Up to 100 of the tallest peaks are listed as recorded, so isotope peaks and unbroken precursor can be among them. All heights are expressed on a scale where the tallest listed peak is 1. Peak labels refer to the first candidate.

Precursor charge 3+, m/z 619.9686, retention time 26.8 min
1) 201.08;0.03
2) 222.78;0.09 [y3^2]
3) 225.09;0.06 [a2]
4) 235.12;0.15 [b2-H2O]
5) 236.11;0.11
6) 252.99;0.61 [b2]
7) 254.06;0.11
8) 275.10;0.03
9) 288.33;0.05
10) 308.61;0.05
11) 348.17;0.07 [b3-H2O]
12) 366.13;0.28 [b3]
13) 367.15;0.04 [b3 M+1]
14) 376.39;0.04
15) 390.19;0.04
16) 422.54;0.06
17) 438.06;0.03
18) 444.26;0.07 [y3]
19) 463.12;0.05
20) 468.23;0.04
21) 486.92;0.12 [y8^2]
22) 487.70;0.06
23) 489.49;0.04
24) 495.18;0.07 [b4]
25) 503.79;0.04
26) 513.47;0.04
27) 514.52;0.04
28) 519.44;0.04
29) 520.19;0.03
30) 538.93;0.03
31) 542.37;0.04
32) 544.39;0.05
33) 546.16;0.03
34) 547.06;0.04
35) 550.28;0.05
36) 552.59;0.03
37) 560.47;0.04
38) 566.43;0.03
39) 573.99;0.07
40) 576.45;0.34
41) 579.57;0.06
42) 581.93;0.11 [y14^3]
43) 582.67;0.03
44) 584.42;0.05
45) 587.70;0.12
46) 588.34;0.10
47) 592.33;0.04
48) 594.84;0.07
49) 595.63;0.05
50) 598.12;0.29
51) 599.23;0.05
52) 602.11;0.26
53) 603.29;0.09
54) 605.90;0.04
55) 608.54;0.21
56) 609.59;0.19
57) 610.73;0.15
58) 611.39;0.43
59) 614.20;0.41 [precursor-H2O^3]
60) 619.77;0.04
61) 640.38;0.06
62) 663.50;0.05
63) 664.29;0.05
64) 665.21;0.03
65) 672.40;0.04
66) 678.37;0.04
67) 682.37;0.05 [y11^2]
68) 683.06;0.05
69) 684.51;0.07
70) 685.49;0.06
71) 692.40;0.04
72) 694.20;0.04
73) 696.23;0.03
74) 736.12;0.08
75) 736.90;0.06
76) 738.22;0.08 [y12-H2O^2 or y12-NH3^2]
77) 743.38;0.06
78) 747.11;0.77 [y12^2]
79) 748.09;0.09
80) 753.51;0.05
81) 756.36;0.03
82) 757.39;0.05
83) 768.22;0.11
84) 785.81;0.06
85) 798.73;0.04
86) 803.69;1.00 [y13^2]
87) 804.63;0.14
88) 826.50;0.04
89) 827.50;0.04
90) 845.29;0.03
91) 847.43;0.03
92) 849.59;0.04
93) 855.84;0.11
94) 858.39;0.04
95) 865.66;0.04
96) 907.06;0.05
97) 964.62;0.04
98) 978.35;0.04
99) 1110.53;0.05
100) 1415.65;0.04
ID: DHIENNYQVEGDLRR
Confidence: 99%
PTMs: none
Elemental formula: C77H120N26O28
Calculated monoisotopic mass: 1856.8765 Da
Precursor error: +4.0 ppm
Matched intensity: 40%
Bond coverage: 6 of 14
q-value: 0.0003
Protein match: Small ribosomal subunit protein uS13 (rpsM, U1GDG8)
Location: 58-72
Protein's organism: Cutibacterium granulosum
Observed mass: 1856.884 Da

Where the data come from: Sample: Cutibacterium granulosum DSM 20700. For digestion, trypsin was used. Spectra were acquired by CID fragmentation; the instrument was Orbitrap Fusion Lumos. MS2 resolution: low (0.5 m/z tolerance).